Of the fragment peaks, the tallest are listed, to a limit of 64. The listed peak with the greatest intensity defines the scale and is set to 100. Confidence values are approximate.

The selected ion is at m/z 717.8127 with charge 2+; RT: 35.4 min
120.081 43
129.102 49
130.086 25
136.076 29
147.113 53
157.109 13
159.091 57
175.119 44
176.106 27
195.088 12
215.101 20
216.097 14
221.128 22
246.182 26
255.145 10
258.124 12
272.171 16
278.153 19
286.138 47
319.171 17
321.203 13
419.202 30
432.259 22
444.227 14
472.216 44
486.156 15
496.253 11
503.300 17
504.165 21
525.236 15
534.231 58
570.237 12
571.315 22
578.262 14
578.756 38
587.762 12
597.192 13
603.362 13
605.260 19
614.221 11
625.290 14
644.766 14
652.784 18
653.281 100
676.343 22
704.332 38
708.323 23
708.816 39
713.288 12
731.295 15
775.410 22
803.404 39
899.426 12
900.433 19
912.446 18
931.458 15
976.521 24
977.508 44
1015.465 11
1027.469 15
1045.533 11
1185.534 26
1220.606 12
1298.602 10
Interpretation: RFDDAVVQSDMK plus an aluminium ion in place of three protons (+23.958 Da), site not determined
Posterior probability: 0.90
Protein: Heat shock cognate 71 kDa protein (Hspa8, P63017)
Neutral mass: 1433.611 Da
Fragment assignments:
534.23 b4
147.11 y1
129.10 y1-H2O
286.14 internal DAV
120.08 imm(F)
803.40 b7
708.82 precursor-H2O^2
704.33 b6
419.20 b3
130.09 y1-NH3
676.34 a6
775.41 a7
504.17 y4
605.26 b5
278.15 y2
486.16 y4-H2O
931.46 b8
731.30 y6
644.77 b11^2
570.24 b10-H2O^2
713.29 y6-H2O
614.22 y5-H2O

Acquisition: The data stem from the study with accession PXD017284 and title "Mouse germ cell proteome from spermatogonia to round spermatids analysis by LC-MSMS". Sample from Mus musculus. The sample: material: male germ cells; time: round spermatids; fraction: fraction 1. Cleaved with trypsin. MS instrument: Q Exactive HF | fragmentation: HCD.